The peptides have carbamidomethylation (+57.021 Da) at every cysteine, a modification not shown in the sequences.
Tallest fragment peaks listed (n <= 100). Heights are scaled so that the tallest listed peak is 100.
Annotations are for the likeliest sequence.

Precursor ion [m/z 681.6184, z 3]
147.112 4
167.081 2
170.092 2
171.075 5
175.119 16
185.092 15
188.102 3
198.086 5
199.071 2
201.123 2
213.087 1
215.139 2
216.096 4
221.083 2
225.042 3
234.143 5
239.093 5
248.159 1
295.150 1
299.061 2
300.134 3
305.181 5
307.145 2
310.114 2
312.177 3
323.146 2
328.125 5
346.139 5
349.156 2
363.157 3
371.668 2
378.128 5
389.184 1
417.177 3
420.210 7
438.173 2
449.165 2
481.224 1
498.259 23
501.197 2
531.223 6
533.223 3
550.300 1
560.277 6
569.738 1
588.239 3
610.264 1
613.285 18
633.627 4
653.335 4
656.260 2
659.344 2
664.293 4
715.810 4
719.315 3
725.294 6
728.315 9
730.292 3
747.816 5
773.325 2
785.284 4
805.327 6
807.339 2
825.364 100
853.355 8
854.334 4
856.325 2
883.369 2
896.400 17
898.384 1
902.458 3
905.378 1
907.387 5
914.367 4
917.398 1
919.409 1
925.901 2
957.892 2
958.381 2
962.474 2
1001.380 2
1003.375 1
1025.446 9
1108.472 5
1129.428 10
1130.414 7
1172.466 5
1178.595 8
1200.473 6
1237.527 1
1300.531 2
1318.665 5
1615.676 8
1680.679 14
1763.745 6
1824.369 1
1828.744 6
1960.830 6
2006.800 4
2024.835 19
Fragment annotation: y1 +R (175.12), y2 +H (312.18), y3 +W (498.26), y4 +D (613.29), y4²⁺ (307.15), y5 +D (728.32), y6 +P (825.36), y7 +A (896.40), y8 +E (1025.45), y9 +M[Oxidation] (1172.47), y10 +Q (1300.53), y11²⁺ +H (719.32), y12²⁺ +G (747.82), y13²⁺ +D (805.33), y14 +A (1680.68), y15²⁺ +F (914.37), y16²⁺ +S (957.89), b2 +QS (216.10), y2-NH3 (295.15), y3-NH3 (481.22), y6-H2O (807.34), y12-CH4SO²⁺ (715.81), y13-CH4SO²⁺ (773.33), y15-CH4SO (1763.75), y15-H2O²⁺ (905.38), y16-CH4SO²⁺ (925.90), b2-H2O (198.09), b2-NH3 (199.07), b3-NH3 (346.14), b4-NH3 (417.18), b5-H2O (531.22), b6-H2O (588.24), b7-H2O (725.29), b7-H2O²⁺ (363.16), b8-H2O (853.36), b8-NH3 (854.33), b9-NH3 (1001.38), b9-NH3²⁺ (501.20), b10-H2O (1129.43), b10-NH3 (1130.41), b11-H2O (1200.47), a2 (188.10), int(PD-CO) (185.09), int(PD) (213.09), int(DGH) (310.11), int(GHQ) (323.15), int(DGHQ) (438.17)
Peptide call: QSFADGHQM[Oxidation]EAPDDWHR [secure]
Modifications: oxidation on M9
Calculated monoisotopic mass: 2041.8337 Da
Error: -0.2 ppm
Order taken from the database: none

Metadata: Organism: Enterobacter cloacae. Sample details: strain: ATCC 23355; material: cell lysate; extract: streptavidin enrichment of click-labelled proteins. The proteins had been digested by trypsin. The mass spectrometer used for acquisition was Q Exactive Plus. The peak lists were processed by MaxQuant, which moves fragments of known charge to their 1+ m/z.